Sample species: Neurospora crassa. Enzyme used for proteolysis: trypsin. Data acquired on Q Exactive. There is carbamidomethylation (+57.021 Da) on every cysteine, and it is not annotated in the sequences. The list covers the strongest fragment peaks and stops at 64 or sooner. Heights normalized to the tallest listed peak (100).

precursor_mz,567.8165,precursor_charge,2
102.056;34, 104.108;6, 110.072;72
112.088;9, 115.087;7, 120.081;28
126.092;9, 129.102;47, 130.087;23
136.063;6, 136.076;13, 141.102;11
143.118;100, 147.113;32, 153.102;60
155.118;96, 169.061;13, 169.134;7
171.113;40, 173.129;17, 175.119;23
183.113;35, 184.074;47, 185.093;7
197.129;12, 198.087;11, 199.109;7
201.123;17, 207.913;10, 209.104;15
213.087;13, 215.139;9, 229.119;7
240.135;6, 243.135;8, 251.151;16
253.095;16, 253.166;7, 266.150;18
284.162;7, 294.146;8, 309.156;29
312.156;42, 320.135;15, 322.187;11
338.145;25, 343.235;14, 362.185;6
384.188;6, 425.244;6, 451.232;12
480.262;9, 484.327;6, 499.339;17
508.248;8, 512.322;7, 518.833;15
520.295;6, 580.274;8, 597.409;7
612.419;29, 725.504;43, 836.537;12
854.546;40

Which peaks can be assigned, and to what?
* 147.113 = y1
* 343.235 = y3
* 499.339 = y4
* 612.419 = y5
* 725.504 = y6
* 854.546 = y7
* 129.102 = y1-H2O
* 130.087 = y1-NH3
* 836.537 = y7-H2O
* 183.113 = b2-H3PO4
* 312.156 = b3-H3PO4
* 425.244 = b4-H3PO4
* 253.095 = a2
* 518.833 = p-H3PO4²⁺
* 512.322 = ELLR internal
* 102.056 = Imm-E
* 112.088 = Imm-R-NH3

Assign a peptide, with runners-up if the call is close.
S[Phospho]IELLRPVK [firm, 99%]

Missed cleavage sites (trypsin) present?
None were missed.